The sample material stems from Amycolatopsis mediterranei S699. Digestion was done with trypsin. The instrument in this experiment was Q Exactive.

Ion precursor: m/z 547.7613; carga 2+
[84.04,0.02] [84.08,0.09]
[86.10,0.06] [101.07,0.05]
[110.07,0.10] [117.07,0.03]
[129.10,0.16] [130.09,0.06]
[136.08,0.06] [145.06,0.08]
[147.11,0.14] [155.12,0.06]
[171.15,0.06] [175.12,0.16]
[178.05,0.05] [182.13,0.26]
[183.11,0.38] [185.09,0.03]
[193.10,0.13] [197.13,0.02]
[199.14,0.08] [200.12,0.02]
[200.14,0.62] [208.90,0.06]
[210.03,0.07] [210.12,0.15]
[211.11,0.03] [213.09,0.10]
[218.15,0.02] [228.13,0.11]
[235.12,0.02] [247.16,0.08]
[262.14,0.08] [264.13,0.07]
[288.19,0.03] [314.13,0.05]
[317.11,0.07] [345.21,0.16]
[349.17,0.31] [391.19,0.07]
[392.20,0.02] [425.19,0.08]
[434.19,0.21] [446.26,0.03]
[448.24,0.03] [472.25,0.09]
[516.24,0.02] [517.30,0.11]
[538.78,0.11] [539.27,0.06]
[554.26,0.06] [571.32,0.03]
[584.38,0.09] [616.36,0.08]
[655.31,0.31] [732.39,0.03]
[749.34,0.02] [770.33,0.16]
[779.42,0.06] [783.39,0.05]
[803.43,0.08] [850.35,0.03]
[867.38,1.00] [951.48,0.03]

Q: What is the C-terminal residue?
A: It is arginine (R).

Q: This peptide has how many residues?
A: A total of 9 residues.

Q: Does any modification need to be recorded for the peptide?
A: No, none.

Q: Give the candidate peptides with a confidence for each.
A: QVPDTYSER
Est. probability: 99%

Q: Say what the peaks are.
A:
* 84.04 = imm. E-H2O
* 101.07 = a1+
* 136.08 = imm. Y
* 175.12 = y1+
* 185.09 = int. PD-CO
* 197.13 = int. VP
* 200.14 = a2+
* 210.12 = b2-H2O+
* 211.11 = b2-NH3+
* 213.09 = int. PD
* 228.13 = b2+
* 314.13 = int. PDT
* 391.19 = y3+
* 425.19 = y7-H2O++
* 434.19 = y7++
* 554.26 = y4+
* 655.31 = y5+
* 770.33 = y6+
* 850.35 = y7-NH3+
* 867.38 = y7+

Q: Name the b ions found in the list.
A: b2.

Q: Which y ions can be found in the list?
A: y1, y3, y4, y5, y6 and y7.

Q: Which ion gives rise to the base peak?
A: The identity of the m/z 867.38 peak is y7+: the last 7 residues (PDTYSER), charge 1+.